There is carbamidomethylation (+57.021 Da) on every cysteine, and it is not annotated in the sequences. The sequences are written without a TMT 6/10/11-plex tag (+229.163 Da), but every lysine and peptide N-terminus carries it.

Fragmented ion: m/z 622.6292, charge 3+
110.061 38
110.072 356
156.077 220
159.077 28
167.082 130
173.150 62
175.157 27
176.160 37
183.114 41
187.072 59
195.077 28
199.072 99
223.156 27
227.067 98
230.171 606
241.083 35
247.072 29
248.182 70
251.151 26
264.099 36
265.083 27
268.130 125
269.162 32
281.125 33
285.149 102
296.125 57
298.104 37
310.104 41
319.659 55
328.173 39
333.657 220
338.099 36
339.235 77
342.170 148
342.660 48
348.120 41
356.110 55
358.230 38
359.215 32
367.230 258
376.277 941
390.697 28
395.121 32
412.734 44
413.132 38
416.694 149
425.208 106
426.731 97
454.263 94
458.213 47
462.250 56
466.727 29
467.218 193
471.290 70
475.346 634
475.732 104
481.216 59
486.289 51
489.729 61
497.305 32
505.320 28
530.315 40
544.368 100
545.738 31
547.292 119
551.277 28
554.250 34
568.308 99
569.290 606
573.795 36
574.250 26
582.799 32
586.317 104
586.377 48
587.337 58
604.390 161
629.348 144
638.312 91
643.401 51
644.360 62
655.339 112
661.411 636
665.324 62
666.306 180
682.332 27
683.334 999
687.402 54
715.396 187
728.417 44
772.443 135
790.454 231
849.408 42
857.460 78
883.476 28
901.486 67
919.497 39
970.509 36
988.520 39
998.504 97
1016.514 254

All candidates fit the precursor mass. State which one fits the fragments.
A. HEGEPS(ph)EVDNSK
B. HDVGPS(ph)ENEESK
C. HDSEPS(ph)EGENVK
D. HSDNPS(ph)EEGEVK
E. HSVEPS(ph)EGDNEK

Answer: D

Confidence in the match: confident
Explained peaks: [(110.072, "imm H"), (159.077, "int(EG-CO)"), (187.072, "int(EG)"), (230.171, "tag ion"), (285.149, "b3++"), (333.657, "b4-NH3++"), (339.235, "a1"), (342.170, "b4++"), (367.230, "b1"), (376.277, "y1"), (390.697, "b5++"), (425.208, "b6-H3PO4++"), (454.263, "b2"), (475.346, "y2"), (489.729, "b7-H3PO4++"), (551.277, "b3-H2O"), (554.250, "b8-H3PO4++"), (569.290, "b3"), (586.377, "y3-H2O"), (604.390, "y3"), (643.401, "y4-H2O"), (655.339, "a4"), (661.411, "y4"), (665.324, "b4-H2O"), (666.306, "b4-NH3"), (683.334, "b4"), (772.443, "y5-H2O"), (790.454, "y5"), (849.408, "b6-H3PO4"), (901.486, "y6-H2O"), (919.497, "y6"), (988.520, "y7-H3PO4")]